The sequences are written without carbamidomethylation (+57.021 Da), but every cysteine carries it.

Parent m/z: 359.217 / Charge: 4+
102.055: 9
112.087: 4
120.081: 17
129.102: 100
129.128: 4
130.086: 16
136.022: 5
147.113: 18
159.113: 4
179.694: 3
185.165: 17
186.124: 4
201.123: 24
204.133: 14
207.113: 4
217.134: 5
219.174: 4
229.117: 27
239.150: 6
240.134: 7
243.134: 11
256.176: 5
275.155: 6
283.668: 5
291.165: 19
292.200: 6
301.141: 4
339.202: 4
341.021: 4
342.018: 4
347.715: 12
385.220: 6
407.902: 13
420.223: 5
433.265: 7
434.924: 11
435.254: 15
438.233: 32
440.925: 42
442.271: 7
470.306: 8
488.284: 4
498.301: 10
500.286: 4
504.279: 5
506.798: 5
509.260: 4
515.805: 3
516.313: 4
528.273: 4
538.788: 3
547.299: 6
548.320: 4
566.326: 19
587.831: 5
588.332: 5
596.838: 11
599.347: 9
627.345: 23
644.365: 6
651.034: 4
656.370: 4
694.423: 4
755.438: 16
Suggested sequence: LVRELEKKFSGK
Certainty: confident, 98%
Modified residues: none; Backbone bonds with an ion: 9 of 11; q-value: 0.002; Protein: Small ribosomal subunit protein eS7 (RPS7, P62081); Observed mass: 1432.839 Da
Assigned peaks: 102.055 immonium E | 112.087 immonium R-NH3 | 120.081 immonium F | 129.102 y1-H2O | 130.086 y1-NH3 | 147.113 y1 | 185.165 a2 | 186.124 y2-H2O | 204.133 y2 | 283.668 y5++ | 291.165 y3 | 339.202 y6-NH3++ | 347.715 y6++ | 385.220 internal VRE | 407.902 y10+++ | 420.223 y4-H2O | 438.233 y4 | 440.925 y11+++ | 470.306 a4 | 498.301 b4 | 528.273 internal RELE | 548.320 y5-H2O | 566.326 y5 | 644.365 b11++ | 694.423 y6

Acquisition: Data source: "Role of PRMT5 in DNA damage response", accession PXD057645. The sample analysed here came from Homo sapiens. Sample details: treatment: untreated. Digestion: trypsin. Mass spectrometer Orbitrap Exploris 240, fragmentation HCD.